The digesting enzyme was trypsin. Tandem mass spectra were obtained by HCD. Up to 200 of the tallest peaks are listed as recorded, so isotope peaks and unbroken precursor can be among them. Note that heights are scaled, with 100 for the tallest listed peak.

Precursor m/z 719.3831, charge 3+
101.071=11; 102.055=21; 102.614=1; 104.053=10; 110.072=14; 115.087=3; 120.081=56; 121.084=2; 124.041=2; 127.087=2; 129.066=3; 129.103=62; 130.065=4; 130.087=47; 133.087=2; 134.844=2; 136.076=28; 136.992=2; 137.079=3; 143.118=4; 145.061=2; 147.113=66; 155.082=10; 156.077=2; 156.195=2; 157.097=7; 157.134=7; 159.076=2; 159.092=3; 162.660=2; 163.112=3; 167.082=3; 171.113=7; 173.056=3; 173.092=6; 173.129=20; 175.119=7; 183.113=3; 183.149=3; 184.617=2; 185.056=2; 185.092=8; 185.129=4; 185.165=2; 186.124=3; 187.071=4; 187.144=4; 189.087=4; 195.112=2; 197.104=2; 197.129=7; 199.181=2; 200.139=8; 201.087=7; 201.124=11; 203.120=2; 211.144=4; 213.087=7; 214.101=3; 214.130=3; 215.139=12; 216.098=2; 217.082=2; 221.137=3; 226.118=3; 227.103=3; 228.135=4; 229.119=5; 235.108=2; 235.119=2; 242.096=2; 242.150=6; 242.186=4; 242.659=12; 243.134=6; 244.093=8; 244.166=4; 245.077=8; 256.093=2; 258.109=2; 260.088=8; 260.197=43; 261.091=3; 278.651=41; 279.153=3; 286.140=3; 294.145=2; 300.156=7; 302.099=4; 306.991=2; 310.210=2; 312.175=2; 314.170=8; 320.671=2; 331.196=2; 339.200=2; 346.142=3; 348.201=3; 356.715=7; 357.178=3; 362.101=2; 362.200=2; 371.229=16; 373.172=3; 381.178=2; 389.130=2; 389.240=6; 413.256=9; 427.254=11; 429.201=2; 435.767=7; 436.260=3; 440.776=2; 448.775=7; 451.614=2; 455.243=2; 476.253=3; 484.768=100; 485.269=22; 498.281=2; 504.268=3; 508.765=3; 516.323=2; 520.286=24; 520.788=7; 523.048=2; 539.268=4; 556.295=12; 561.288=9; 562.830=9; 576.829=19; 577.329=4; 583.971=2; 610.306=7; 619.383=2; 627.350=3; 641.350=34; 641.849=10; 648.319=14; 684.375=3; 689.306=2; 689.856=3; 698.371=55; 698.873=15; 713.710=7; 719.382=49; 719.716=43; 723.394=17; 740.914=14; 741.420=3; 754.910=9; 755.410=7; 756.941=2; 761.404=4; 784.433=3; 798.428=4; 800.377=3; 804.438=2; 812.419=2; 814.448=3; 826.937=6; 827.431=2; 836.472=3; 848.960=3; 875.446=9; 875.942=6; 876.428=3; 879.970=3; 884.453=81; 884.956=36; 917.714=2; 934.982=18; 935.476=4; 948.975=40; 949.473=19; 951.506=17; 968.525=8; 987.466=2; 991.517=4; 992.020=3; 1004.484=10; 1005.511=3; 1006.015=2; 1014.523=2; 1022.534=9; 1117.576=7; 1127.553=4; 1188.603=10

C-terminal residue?
Lysine [K].

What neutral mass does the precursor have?
Taking the proton mass 1.00728 off the m/z and then multiplying by 3 gives 2155.127 Da.

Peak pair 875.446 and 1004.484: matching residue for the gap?
A gap of 129.038 fits glutamate (E), residue mass 129.043.

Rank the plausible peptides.
GRARDAILDALENLSGDELK
Chance of being right: 99%

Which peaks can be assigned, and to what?
b9^2+ 484.77, b17^2+ 884.45, y1 147.11, y1-H2O 129.10, b13^2+ 698.37, prec^3+ 719.38, y1-NH3 130.09, prec^3+ isotope 719.72, y2 260.20, b5^2+ 278.65, b18^2+ 948.98, b17^2+ isotope 884.96, b12^2+ 641.35, b10^2+ 520.29, b9^2+ isotope 485.27, immonium E 102.06, internal-LS-CO 173.13, b11^2+ 576.83, b18^2+ isotope 949.47, b9-NH3 951.51, b7-NH3 723.39, y3-H2O 371.23, b13^2+ isotope 698.87, y6 648.32, internal-LE-CO 215.14, b5 556.30, b8^2+ 427.25, internal-LS 201.12, b12^2+ isotope 641.85, y11 1188.60, y9 1004.48, b14^2+ 754.91, y5 561.29, y8 875.45, b10-NH3 1022.53, internal-SGD 260.09, internal-EN 244.09, b6^2+ 314.17, internal-DE 245.08, b9 968.53, internal-NL-CO 200.14, b6-NH3 610.31, b14^2+ isotope 755.41, prec-NH3^3+ 713.71, internal-DAI 300.16, internal-AI-CO 157.13, y10 1117.58, b10^2+ isotope 520.79, b16^2+ 826.94, y3 389.24, internal-LE 243.13, internal-LD 229.12, internal-GDE 302.10, internal-NL 228.14, y2-H2O 242.19, internal-AI 185.13, y7 761.40, b5-NH3 539.27, internal-DA 187.07, b15^2+ 798.43, b11^2+ isotope 577.33, b9-NH3^2+ 476.25, internal-GD 173.06, b2 214.13, b5^2+ isotope 279.15, internal-LS-H2O 183.11, b13-NH3^2+ 689.86, internal-LEN 357.18, internal-SGD isotope 261.09, b8-NH3 836.47, b19^2+ 1005.51, b4^2+ 221.14, internal-LSGD 373.17, y4 504.27, internal-DA-CO 159.08, y9-NH3 987.47, b19^2+ isotope 1006.02, internal-EN-CO 216.10, internal-SGDE 389.13, internal-SG 145.06, internal-DALE 429.20, b7-NH3^2+ 362.20, b16^2+ isotope 827.43, b2-NH3 197.10, internal-DE-CO 217.08